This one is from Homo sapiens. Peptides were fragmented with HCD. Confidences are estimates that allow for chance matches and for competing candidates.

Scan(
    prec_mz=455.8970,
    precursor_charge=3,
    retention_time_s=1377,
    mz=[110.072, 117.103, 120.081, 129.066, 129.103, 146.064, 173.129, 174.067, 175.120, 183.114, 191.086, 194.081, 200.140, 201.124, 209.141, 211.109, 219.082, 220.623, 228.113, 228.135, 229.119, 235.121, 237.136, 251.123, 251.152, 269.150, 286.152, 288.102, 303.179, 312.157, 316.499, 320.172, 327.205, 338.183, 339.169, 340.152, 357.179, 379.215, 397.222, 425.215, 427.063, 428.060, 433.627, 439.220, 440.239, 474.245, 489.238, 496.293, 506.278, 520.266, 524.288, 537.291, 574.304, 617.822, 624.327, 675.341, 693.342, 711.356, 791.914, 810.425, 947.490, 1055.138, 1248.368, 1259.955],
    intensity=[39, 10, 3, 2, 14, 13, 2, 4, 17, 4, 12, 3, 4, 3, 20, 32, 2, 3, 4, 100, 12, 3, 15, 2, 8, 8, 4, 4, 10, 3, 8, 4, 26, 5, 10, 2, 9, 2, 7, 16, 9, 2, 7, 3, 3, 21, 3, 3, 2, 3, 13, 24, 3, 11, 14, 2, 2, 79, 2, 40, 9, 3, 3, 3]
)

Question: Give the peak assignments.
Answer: 175.120 is y1 +R; 303.179 is y2 +Q; 440.239 is y3 +H; 220.623 is y3++; 537.291 is y4 +P; 269.150 is y4++; 624.327 is y5 +S; 711.356 is y6 +S; 810.425 is y7 +V; 947.490 is y8 +H; 474.245 is y8++; 574.304 is y10++ +SL; 617.822 is y11++ +S; 219.082 is b2 +MS; 286.152 is y2-NH3; 520.266 is y4-NH3; 693.342 is y6-H2O; 288.102 is b3-H2O; 191.086 is a2; 173.129 is internal SL-CO; 183.114 is internal SL-H2O; 201.124 is internal SL; 209.141 is internal HV-CO; 235.121 is internal PH; 237.136 is internal HV; 251.152 is internal LH; 320.172 is internal SLH-H2O; 338.183 is internal SLH; 425.215 is internal SSLH; 110.072 is immonium H

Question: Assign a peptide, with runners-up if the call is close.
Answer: MSSLHVSSPHQR (confidence 99%)